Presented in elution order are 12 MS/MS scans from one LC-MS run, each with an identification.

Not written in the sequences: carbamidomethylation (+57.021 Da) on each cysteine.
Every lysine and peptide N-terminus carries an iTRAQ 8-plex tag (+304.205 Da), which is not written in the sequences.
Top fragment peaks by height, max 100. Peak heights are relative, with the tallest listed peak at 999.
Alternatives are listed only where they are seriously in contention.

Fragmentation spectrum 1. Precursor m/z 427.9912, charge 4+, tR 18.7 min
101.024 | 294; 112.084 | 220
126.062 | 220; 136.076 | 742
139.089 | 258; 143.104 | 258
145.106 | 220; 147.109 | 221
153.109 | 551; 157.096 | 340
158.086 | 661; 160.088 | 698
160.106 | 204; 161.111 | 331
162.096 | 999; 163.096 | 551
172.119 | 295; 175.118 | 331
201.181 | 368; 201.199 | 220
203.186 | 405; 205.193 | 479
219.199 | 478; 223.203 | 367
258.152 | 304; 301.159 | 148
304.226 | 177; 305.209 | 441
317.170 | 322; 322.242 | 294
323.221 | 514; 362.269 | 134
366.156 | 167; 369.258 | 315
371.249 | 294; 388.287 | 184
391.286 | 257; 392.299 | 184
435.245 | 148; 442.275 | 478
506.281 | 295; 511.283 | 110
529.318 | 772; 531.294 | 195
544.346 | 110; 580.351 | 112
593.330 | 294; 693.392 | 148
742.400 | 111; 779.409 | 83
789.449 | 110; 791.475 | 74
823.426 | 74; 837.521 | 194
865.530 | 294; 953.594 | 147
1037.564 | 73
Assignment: KESYSALM[+15.9949]R (0.90)
Error: -4.8 ppm | Explained intensity: 14% | Neutral mass: 1707.936 Da
Fragment matches:
136.076 → imm(Y)
175.118 → y1
369.258 → b1²⁺
506.281 → y4
593.330 → b5-H2O²⁺
435.245 → y3
953.594 → b3
779.409 → y7-CH4SO

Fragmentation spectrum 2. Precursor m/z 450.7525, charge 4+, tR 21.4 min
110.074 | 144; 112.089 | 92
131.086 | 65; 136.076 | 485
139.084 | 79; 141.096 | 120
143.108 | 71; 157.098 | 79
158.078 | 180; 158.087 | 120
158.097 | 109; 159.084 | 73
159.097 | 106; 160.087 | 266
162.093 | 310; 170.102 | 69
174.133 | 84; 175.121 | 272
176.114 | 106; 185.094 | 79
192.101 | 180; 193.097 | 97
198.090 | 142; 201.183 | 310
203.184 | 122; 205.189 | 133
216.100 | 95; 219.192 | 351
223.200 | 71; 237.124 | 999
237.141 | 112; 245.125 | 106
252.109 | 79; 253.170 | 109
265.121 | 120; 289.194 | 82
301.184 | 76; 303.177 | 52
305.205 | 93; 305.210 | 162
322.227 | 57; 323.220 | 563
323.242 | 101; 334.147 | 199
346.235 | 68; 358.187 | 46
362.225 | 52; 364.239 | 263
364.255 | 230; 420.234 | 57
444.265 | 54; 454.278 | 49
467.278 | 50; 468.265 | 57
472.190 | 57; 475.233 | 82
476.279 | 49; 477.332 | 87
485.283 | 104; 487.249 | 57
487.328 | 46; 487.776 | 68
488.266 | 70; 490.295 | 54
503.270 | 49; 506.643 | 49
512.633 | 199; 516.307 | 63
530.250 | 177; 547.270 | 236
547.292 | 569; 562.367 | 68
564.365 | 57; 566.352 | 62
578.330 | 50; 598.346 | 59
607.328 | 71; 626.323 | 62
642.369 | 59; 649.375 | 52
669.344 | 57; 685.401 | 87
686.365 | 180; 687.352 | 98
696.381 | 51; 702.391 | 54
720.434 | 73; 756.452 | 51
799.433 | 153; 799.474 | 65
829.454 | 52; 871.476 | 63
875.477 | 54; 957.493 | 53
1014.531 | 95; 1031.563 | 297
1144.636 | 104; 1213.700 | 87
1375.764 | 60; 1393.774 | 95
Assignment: TYSLGSALRPSTSR (0.90)
Error: -2.0 ppm | Explained intensity: 25% | Neutral mass: 1798.981 Da
Fragment matches:
547.292 → y5
136.076 → imm(Y)
1031.563 → y10
175.121 → y1
686.365 → y6-NH3
530.250 → y5-NH3
799.433 → y7-NH3
198.090 → internal-GSA-H2O
158.097 → y1-NH3
245.125 → y2-NH3
1144.636 → y11
216.100 → internal-GSA
1014.531 → y10-NH3
112.089 → imm(R-NH3)
607.328 → y12-H2O²⁺
487.776 → y9²⁺
444.265 → y8²⁺
957.493 → y9-NH3
454.278 → internal-LRPS

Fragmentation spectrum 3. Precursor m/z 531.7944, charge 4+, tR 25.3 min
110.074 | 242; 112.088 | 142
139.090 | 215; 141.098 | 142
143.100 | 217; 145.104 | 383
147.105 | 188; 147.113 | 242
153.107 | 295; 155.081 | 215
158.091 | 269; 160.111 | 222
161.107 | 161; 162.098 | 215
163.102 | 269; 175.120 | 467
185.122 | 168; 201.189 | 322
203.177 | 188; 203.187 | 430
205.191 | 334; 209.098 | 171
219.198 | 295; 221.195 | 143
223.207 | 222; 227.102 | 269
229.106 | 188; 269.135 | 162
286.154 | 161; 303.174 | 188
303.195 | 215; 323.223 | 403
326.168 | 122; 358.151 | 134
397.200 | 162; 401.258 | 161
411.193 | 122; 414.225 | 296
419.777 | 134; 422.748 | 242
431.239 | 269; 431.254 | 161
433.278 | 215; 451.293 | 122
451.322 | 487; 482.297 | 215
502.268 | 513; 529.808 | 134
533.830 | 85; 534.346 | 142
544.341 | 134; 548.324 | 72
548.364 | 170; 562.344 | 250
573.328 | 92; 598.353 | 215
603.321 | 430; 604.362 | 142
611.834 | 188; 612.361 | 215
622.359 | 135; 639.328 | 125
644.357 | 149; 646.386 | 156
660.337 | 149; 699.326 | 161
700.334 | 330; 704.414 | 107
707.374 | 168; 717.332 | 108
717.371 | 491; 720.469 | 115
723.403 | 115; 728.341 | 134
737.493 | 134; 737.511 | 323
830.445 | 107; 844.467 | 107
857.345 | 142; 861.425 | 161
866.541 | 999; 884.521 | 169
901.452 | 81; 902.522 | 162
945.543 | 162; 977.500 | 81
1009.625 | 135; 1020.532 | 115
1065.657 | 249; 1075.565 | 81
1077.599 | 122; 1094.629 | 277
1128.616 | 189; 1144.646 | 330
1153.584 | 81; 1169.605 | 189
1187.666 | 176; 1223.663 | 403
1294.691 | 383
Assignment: KEPMEALNTAQGAR (0.99)
Error: -6.3 ppm | Explained intensity: 25% | Neutral mass: 2123.148 Da
Fragment matches:
866.541 → b2
502.268 → y5
717.371 → y7
175.120 → y1
603.321 → y6
700.334 → y7-NH3
737.511 → b1
1094.629 → b4
158.091 → y1-NH3
431.239 → y4
612.361 → b5²⁺
303.174 → y3
286.154 → y3-NH3
112.088 → imm(R-NH3)
704.414 → b7²⁺
830.445 → y8

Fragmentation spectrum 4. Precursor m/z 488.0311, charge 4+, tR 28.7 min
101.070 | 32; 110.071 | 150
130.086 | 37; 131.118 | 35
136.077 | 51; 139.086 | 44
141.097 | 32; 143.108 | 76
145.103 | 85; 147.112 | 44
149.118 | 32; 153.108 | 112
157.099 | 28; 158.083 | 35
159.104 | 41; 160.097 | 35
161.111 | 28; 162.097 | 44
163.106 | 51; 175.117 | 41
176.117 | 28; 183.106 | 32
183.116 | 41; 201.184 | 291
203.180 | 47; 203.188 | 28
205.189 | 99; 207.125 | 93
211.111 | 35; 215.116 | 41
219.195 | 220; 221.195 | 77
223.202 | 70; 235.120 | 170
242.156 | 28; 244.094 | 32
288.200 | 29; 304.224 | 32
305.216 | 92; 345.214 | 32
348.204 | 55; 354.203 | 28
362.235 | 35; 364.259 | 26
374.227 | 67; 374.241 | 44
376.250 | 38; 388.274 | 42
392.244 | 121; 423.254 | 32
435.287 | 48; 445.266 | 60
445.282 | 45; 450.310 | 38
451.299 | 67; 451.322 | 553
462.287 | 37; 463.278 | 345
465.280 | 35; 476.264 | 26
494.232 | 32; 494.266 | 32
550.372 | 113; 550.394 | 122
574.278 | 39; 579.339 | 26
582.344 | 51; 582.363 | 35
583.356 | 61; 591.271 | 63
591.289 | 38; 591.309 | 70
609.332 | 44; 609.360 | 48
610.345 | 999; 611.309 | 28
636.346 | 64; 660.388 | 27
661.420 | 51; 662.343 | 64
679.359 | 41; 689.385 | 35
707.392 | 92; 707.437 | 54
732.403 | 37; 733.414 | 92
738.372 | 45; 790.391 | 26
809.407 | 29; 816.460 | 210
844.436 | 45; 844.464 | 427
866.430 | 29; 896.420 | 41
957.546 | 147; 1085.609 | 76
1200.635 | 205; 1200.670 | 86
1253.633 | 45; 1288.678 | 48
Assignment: SAFPHLQDAQVK (0.99)
Error: -2.0 ppm | Explained intensity: 50% | Neutral mass: 1948.095 Da
Fragment matches:
610.345 → b3
451.322 → y1
844.464 → b5
463.278 → b2
1200.635 → b8
235.120 → internal-PH
110.071 → imm(H)
957.546 → b6
550.394 → y2
392.244 → b1
207.125 → internal-PH-CO
707.392 → b4
1085.609 → b7
636.346 → b9²⁺
445.266 → b2-H2O
348.204 → internal-PHL
661.420 → y3-NH3
435.287 → a2
1253.633 → b9-H2O
591.289 → internal-PHLQD
689.385 → b4-H2O
582.363 → a3
101.070 → imm(Q)
244.094 → internal-QD
476.264 → internal-PHLQ

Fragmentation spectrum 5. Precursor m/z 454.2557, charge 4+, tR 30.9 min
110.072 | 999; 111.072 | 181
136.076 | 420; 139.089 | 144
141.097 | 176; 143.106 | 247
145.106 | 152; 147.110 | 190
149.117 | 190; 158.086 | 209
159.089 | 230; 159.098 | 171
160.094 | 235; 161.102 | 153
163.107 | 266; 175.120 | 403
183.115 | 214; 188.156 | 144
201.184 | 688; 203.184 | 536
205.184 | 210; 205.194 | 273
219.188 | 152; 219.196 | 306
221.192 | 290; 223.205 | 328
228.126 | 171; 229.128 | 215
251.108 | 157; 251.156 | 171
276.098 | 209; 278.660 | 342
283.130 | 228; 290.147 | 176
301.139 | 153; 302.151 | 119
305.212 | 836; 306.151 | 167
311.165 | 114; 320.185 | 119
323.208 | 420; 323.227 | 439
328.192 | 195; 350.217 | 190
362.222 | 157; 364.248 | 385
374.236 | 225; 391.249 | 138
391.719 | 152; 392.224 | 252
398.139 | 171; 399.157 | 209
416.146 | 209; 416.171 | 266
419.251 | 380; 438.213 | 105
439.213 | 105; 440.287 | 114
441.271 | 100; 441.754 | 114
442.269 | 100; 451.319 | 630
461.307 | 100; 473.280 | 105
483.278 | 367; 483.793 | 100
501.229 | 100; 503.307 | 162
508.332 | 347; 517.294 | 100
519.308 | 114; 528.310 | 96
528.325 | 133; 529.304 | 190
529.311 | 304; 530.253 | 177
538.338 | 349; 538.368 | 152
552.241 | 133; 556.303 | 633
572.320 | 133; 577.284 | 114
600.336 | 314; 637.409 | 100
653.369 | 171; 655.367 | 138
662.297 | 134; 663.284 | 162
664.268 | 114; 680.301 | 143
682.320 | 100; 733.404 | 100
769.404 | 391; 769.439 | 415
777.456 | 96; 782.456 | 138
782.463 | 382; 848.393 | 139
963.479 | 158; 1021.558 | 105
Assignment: SHAVTMFEVGK (0.90)
Error: -4.4 ppm | Explained intensity: 18% | Neutral mass: 1812.994 Da
Fragment matches:
110.072 → imm(H)
305.212 → tag ion
451.319 → y1
364.248 → a1
508.332 → y2
600.336 → b3
529.304 → b2
391.719 → b5-H2O²⁺
782.456 → b5-H2O
442.269 → y5²⁺

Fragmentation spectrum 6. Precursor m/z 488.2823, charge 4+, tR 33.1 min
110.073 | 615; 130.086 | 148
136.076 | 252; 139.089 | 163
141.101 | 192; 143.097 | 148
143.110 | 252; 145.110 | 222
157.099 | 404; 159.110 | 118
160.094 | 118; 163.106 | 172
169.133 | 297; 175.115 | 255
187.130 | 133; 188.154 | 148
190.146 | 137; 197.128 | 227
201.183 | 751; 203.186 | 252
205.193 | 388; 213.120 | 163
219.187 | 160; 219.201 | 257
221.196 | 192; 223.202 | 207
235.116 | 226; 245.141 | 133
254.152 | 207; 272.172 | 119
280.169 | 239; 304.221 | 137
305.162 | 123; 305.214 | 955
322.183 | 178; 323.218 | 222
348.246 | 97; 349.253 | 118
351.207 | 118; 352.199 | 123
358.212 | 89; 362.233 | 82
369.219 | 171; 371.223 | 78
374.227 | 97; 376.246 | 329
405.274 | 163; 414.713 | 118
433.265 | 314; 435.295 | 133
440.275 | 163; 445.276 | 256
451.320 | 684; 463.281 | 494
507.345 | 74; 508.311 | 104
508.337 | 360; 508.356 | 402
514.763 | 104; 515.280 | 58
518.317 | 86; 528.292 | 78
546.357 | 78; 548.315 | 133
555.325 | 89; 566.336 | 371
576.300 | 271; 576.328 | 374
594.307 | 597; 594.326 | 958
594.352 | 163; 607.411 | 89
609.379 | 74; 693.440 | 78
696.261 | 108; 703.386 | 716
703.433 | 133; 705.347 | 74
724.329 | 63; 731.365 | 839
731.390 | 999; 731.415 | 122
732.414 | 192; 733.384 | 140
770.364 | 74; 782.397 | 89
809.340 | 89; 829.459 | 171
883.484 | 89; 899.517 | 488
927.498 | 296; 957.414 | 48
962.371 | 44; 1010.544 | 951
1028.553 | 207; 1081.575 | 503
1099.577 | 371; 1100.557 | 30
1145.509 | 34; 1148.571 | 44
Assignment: ASMHPVTAMLVGK (0.99)
Error: -2.6 ppm | Explained intensity: 39% | Neutral mass: 1949.100 Da
Fragment matches:
731.390 → b4
594.326 → b3
305.214 → tag ion
1010.544 → b7-H2O
703.386 → a4
451.320 → y1
110.073 → imm(H)
1081.575 → b8-H2O
463.281 → b2
566.336 → a3
1099.577 → b8
508.337 → y2
376.246 → b1
927.498 → b6
445.276 → b2-H2O
1028.553 → b7
435.295 → a2
414.713 → b5²⁺
607.411 → y3

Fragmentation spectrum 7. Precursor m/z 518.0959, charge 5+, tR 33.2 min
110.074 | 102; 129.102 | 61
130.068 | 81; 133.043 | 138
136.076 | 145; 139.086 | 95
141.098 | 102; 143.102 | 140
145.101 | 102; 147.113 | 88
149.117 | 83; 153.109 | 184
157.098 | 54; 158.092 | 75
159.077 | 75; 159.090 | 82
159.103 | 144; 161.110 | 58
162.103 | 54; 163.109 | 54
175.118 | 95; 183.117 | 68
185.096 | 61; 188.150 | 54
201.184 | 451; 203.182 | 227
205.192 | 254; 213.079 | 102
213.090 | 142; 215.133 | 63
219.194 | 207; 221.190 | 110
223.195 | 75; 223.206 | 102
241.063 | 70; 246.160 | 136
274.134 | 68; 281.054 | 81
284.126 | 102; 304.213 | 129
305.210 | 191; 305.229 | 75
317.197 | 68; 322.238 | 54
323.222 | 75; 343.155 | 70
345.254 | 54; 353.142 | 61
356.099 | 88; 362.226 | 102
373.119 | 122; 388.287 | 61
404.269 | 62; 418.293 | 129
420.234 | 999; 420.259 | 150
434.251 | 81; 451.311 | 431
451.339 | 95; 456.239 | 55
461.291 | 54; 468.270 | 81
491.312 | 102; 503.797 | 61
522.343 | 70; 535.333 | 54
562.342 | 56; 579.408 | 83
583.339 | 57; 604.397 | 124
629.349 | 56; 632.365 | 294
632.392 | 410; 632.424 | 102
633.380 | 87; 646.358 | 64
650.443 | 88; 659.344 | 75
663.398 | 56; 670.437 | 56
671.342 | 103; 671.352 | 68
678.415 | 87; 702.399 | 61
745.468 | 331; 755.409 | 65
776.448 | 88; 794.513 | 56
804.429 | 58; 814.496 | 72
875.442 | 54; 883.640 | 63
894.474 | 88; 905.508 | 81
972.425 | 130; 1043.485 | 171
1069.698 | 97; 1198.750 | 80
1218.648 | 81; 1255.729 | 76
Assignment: DVLICPDASLEDAKK (0.90)
Error: -2.8 ppm | Explained intensity: 26% | Neutral mass: 2585.443 Da
Fragment matches:
420.234 → b1
451.311 → y1
632.392 → b3
745.468 → b4
305.210 → tag ion
133.043 → imm(C(cam))
604.397 → a3
491.312 → a2
1069.698 → y4
905.508 → b5
434.251 → y14⁵⁺
535.333 → y4²⁺

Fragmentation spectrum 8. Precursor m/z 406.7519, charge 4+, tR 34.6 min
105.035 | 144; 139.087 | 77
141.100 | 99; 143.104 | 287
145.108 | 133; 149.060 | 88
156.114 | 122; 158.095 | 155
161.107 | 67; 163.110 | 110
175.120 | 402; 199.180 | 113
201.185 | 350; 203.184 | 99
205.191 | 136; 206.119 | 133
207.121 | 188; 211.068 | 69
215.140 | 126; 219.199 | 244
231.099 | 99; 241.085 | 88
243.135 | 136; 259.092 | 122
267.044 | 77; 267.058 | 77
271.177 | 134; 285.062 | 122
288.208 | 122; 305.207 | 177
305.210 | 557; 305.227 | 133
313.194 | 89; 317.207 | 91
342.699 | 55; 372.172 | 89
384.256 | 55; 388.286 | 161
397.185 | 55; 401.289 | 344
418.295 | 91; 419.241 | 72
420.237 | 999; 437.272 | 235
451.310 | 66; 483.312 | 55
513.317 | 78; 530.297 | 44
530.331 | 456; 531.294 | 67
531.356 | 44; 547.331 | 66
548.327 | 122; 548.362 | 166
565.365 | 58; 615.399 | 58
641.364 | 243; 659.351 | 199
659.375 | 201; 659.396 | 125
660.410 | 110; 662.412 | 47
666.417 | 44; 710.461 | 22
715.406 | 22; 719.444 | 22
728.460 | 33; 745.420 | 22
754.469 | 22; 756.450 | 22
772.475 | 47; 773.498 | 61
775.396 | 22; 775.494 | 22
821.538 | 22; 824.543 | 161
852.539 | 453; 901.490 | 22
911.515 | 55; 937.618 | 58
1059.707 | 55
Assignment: DKLEEILR (0.90) / DKLEELIR (0.10)
The I/L forms fit the peaks equally well.
Error: -2.0 ppm | Explained intensity: 36% | Neutral mass: 1622.978 Da
Fragment matches (first sequence):
420.237 → b1
530.331 → y4
852.539 → b2
175.120 → y1
401.289 → y3
641.364 → y5-H2O
659.375 → y5
824.543 → a2
158.095 → y1-NH3
271.177 → y2-NH3
288.208 → y2
937.618 → a3
384.256 → y3-NH3
483.312 → b3²⁺

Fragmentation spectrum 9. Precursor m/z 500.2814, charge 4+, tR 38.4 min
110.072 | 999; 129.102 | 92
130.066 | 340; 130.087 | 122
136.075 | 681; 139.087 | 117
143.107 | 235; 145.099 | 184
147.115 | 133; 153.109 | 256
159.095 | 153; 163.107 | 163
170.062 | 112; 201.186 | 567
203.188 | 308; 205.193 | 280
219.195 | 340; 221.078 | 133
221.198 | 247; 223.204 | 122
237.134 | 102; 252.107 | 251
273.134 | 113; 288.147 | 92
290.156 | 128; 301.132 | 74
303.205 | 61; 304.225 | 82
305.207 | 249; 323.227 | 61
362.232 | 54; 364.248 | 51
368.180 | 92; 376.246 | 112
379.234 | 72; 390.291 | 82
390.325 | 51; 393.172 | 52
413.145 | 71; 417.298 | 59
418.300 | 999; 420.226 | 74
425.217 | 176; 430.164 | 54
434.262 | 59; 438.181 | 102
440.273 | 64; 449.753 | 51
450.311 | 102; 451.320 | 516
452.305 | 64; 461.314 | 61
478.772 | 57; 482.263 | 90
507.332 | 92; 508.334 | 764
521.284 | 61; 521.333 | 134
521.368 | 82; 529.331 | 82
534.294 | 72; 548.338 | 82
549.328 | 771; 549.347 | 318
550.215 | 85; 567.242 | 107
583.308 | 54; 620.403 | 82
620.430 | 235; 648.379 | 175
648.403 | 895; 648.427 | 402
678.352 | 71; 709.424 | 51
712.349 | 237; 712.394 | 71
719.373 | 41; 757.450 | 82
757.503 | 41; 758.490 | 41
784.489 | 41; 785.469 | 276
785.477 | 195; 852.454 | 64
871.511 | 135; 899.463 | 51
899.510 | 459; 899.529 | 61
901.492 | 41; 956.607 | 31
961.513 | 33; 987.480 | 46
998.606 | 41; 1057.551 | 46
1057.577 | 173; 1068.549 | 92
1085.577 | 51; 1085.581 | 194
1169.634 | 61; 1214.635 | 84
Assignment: LMVHNWEYLGK (0.99)
Error: -2.7 ppm | Explained intensity: 39% | Neutral mass: 1997.096 Da
Fragment matches:
110.072 → imm(H)
418.300 → b1
648.403 → b3
508.334 → y2
136.075 → imm(Y)
451.320 → y1
899.510 → b5
549.347 → b2
785.469 → b4
1085.581 → b6
871.511 → a5
521.333 → a2
1068.549 → b6-NH3
1214.635 → b7
620.403 → a3
534.294 → b6-H2O²⁺
784.489 → y4

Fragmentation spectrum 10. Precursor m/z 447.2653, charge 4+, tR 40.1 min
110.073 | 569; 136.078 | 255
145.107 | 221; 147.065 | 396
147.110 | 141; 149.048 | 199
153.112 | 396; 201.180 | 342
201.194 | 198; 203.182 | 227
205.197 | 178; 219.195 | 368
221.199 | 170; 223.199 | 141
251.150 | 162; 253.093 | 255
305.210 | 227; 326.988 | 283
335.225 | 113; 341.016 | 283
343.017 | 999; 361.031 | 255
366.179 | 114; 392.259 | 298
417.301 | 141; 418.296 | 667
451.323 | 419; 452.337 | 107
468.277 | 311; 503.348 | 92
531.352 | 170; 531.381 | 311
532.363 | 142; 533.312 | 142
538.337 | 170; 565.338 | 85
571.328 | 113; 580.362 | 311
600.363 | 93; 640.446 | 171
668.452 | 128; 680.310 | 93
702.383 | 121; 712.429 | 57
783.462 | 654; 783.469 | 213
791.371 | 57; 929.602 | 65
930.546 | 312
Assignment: ILHDFYIEK (0.99)
Error: +1.9 ppm | Explained intensity: 29% | Neutral mass: 1785.032 Da
Fragment matches:
418.296 → b1
110.073 → imm(H)
451.323 → y1
930.546 → b5
531.381 → b2
580.362 → y2
136.078 → imm(Y)
783.469 → b4
640.446 → a3
668.452 → b3
366.179 → internal-LHD

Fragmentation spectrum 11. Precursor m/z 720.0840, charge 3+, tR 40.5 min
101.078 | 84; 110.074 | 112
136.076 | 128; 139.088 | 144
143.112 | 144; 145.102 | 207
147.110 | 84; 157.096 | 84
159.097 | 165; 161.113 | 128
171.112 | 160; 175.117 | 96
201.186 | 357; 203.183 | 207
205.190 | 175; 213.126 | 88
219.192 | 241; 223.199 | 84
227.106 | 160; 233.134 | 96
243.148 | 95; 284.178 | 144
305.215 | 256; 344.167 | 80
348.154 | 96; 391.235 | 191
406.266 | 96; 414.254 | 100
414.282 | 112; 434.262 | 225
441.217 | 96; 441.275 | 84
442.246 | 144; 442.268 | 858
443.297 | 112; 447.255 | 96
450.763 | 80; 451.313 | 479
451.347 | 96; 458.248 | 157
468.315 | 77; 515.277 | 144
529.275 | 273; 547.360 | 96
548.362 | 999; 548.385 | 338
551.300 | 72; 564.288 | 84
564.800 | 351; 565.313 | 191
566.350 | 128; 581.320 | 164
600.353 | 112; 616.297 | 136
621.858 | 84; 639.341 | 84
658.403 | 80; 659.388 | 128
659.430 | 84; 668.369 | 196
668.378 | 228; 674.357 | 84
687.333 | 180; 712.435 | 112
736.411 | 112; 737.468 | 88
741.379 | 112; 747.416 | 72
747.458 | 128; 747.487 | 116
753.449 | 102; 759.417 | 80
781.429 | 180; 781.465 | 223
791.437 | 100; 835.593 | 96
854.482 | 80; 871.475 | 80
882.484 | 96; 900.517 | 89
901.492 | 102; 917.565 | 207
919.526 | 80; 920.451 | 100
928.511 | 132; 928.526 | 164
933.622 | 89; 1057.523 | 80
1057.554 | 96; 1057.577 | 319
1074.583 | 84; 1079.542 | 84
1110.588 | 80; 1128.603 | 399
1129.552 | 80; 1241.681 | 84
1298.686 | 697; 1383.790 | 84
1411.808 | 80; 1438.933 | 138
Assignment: HPELFEALGIAQPK (0.99)
Error: -4.9 ppm | Explained intensity: 42% | Neutral mass: 2157.230 Da
Fragment matches:
548.362 → y2
442.268 → b1
1298.686 → b9
451.313 → y1
1128.603 → b7
564.800 → b7²⁺
529.275 → b6²⁺
781.465 → b4
917.565 → y6
668.369 → b3
391.235 → b4²⁺
687.333 → internal-PELFEA
928.526 → b5
616.297 → internal-PELFE
659.388 → y3-NH3
747.458 → y4
110.074 → imm(H)
414.282 → a1
753.449 → a4
348.154 → internal-FEA
1057.554 → b6
900.517 → a5
1241.681 → b8
1383.790 → a10
1110.588 → b7-H2O
1411.808 → b10
854.482 → b13²⁺

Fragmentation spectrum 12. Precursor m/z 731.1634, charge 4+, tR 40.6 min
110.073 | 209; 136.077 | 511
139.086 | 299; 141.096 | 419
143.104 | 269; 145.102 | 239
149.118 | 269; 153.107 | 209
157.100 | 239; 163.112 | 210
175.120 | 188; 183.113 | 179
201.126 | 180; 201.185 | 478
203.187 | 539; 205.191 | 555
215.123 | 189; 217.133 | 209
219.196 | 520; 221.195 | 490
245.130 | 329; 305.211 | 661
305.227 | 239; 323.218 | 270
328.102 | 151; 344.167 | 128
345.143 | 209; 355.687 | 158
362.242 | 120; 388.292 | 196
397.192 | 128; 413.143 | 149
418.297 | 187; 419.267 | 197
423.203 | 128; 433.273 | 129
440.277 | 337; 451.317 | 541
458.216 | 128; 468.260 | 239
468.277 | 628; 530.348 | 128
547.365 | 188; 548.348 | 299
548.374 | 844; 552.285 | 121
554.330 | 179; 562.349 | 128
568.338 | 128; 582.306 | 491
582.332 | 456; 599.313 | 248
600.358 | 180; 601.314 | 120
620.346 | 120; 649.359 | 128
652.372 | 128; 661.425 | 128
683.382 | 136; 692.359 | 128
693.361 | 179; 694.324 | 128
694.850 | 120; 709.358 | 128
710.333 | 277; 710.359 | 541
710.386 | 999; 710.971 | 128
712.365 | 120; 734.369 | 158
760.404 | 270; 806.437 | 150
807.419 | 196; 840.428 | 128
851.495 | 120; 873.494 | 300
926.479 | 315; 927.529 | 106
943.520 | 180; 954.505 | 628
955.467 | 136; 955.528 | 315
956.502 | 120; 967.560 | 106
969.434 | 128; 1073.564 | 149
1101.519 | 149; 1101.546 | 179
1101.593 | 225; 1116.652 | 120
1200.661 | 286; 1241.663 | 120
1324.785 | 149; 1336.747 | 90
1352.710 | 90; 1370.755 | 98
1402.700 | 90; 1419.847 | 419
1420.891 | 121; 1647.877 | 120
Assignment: YNQPFFVTSLPDDKIPK (0.90)
Error: -7.6 ppm | Explained intensity: 26% | Neutral mass: 2920.624 Da
Fragment matches:
710.386 → b3
548.374 → y2
305.211 → tag ion
468.277 → b1
954.505 → b5
451.317 → y1
136.077 → imm(Y)
440.277 → a1
873.494 → internal-PDDKI
807.419 → b4
554.330 → a2
693.361 → b3-NH3
1101.546 → b6
692.359 → b3-H2O

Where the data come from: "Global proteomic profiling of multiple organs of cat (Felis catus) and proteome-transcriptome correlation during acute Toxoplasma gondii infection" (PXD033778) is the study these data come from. Sample organism: Felis catus. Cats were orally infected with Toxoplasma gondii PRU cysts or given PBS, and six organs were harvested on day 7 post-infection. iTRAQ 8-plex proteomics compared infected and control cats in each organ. Conditions of this sample: time: 7 days post-infection. Enzyme used for proteolysis: trypsin. Instrument used: TripleTOF 5600.